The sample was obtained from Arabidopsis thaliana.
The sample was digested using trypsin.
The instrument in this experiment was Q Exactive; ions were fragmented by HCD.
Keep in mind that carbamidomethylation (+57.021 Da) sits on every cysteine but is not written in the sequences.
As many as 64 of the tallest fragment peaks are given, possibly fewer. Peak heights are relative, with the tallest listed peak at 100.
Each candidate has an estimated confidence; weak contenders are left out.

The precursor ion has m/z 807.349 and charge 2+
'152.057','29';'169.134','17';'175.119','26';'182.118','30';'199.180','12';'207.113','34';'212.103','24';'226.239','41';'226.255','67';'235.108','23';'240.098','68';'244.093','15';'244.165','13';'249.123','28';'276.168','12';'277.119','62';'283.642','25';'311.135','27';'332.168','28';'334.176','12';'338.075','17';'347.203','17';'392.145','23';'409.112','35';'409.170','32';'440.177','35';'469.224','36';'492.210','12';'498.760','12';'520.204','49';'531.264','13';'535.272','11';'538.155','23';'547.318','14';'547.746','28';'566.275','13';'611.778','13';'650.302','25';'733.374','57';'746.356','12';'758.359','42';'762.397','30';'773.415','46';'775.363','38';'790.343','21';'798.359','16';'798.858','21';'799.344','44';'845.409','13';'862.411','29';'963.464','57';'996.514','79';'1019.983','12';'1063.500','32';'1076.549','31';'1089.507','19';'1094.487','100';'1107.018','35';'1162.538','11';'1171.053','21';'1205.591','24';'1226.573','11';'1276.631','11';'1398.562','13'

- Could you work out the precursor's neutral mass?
  1612.683 Da, from (m/z − 1.00728) × 2.

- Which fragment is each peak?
  y1 175.119 | y2 276.168 | y3 347.203 | y5 547.318 | y7 773.415 | y10 1094.487 | y10^2 547.746 | y11^2 611.778 | b2 277.119 | b3 392.145 | b4 520.204 | y10-H3PO4 996.514 | y10-H3PO4^2 498.760 | a2 249.123 | a4 492.210 | p-H3PO4^2 758.359

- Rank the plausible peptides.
    FEDQPGS(ph)PESLATR: 0.99

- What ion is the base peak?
  The ion observed at m/z 1094.487 is y10. It represents the last 10 residues (PGSPESLATR), charge 1+.

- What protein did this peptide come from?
  Protein NPGR1 (NPGR1, Q9CB03), residues 12 to 25; it is shared, with other genes numbering 3.

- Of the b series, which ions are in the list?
  b2, b3 and b4.